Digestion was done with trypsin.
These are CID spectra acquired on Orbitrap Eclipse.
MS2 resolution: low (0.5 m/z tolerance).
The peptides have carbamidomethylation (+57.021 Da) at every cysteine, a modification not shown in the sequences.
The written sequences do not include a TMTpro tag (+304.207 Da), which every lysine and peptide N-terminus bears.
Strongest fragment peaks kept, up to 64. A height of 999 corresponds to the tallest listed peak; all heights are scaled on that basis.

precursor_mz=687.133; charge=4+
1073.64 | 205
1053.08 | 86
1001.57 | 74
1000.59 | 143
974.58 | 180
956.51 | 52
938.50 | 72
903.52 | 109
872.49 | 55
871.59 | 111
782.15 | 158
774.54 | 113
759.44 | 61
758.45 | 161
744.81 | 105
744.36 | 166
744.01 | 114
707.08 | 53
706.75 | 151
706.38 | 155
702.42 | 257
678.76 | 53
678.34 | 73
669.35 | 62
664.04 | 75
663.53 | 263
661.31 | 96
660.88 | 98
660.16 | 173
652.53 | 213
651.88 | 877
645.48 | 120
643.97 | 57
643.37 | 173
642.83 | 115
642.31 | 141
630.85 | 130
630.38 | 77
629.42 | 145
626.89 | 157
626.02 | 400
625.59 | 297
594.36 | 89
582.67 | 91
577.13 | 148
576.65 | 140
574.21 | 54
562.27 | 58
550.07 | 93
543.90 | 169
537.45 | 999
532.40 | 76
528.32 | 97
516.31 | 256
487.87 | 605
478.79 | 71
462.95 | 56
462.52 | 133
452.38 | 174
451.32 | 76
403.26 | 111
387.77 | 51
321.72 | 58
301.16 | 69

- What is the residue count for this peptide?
  The peptide has 18 residues.

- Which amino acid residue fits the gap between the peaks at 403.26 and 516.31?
  Gap: 113.05 | Match: leucine or isoleucine (L/I) | Residue mass: 113.08

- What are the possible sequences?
  HAEPDKVCTVEIELLLDR (98%)

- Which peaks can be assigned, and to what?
  403.26 y3+; 516.31 y4+; 629.42 y5+; 758.45 y6+; 871.59 y7+; 1000.59 y8+; 1053.08 y15++; 702.42 y15+++; 642.31 b3+; 321.72 b3++; 626.02 b11+++; 630.38 y5+ M+1; 759.44 y6+ M+1; 872.49 y7+ M+1; 1001.57 y8+ M+1

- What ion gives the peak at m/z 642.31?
  Ion: b3+. m/z: 642.31. Corresponds to the first 3 residues (HAE), charge 1+.